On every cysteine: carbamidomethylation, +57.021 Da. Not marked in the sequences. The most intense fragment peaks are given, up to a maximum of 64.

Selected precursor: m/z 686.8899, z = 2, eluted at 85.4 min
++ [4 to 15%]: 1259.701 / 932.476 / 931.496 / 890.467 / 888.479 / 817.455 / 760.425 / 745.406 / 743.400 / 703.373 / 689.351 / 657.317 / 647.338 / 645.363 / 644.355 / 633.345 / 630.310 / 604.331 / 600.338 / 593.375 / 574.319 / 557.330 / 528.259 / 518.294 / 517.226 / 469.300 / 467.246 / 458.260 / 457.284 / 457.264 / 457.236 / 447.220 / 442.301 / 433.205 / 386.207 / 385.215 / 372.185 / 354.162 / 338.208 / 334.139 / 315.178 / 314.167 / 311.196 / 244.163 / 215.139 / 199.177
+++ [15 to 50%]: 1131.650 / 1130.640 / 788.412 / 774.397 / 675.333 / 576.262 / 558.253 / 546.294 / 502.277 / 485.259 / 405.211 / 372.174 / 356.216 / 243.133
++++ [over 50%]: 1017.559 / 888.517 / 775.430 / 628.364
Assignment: IEIELFADVVPK, very high
Molecular formula: C65H105N13O19
Monoisotopic mass: 1371.7650 Da
Error: +0.2 ppm
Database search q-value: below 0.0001
Measured neutral mass: 1371.765 Da
Residues the ladder does not order: I1-E2, P11-K12
Assignments:
- 215.14: a2
- 243.13: b2
- 244.16: y2
- 314.17: int DVV
- 334.14: int FAD
- 338.21: b3-H2O
- 354.16: int EIE-H2O
- 356.22: b3
- 372.17: int EIE
- 433.21: int FADV
- 442.30: y4
- 447.22: int LFAD
- 457.26: a4
- 467.25: b4-H2O
- 485.26: b4
- 557.33: y5
- 628.36: y6
- 745.41: b6
- 775.43: y7
- 888.52: y8
- 1017.56: y9
- 1130.64: y10
- 1131.65: y10 M+1

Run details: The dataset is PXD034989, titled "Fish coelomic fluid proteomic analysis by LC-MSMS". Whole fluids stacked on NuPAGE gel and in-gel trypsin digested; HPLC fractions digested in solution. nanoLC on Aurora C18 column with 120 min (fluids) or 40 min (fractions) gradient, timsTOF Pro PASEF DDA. Digestion enzyme: trypsin. The instrument used was timsTOF Pro.